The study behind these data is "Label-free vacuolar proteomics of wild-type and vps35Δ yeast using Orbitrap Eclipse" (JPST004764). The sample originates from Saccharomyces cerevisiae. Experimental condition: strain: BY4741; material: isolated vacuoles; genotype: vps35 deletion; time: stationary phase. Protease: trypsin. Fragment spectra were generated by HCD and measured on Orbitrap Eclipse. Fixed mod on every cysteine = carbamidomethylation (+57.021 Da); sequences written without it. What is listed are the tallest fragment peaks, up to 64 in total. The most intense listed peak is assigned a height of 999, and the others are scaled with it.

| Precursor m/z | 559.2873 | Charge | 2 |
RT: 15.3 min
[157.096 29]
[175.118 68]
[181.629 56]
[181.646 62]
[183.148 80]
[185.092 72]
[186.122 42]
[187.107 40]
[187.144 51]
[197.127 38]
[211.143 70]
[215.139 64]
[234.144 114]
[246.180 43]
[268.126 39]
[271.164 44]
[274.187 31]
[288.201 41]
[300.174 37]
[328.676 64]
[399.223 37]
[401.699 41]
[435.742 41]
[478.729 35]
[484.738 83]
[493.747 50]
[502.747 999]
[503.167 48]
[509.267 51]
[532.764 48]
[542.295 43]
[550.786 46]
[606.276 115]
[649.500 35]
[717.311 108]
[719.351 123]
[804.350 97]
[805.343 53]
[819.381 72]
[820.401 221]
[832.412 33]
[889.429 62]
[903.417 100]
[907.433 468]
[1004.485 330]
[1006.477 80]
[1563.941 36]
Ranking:
* IPSTLNEESK (0.99)
Monoisotopic mass: 1116.5663 Da
Mass error: -5.6 ppm
Peptide ends: one end was not made by the enzyme
Order not fixed by the main ion series: N6-E8, S9-K10
Annotated peaks:
[157.096 29] [int PS-CO]
[175.118 68] [n/a]
[181.629 56] [n/a]
[181.646 62] [n/a]
[183.148 80] [a2]
[185.092 72] [int PS]
[186.122 42] [n/a]
[187.107 40] [n/a]
[187.144 51] [int TL-CO]
[197.127 38] [int TL-H2O]
[211.143 70] [b2]
[215.139 64] [int TL]
[234.144 114] [y2]
[246.180 43] [n/a]
[268.126 39] [n/a]
[271.164 44] [n/a]
[274.187 31] [n/a]
[288.201 41] [n/a]
[300.174 37] [n/a]
[328.676 64] [n/a]
[399.223 37] [b4]
[401.699 41] [y7-H2O^2+]
[435.742 41] [n/a]
[478.729 35] [n/a]
[484.738 83] [n/a]
[493.747 50] [n/a]
[502.747 999] [y9^2+]
[503.167 48] [n/a]
[509.267 51] [n/a]
[532.764 48] [n/a]
[542.295 43] [n/a]
[550.786 46] [n/a]
[606.276 115] [y5]
[649.500 35] [n/a]
[717.311 108] [n/a]
[719.351 123] [y6]
[804.350 97] [n/a]
[805.343 53] [n/a]
[819.381 72] [n/a]
[820.401 221] [y7]
[832.412 33] [n/a]
[889.429 62] [y8-H2O]
[903.417 100] [n/a]
[907.433 468] [y8]
[1004.485 330] [y9]
[1006.477 80] [n/a]
[1563.941 36] [n/a]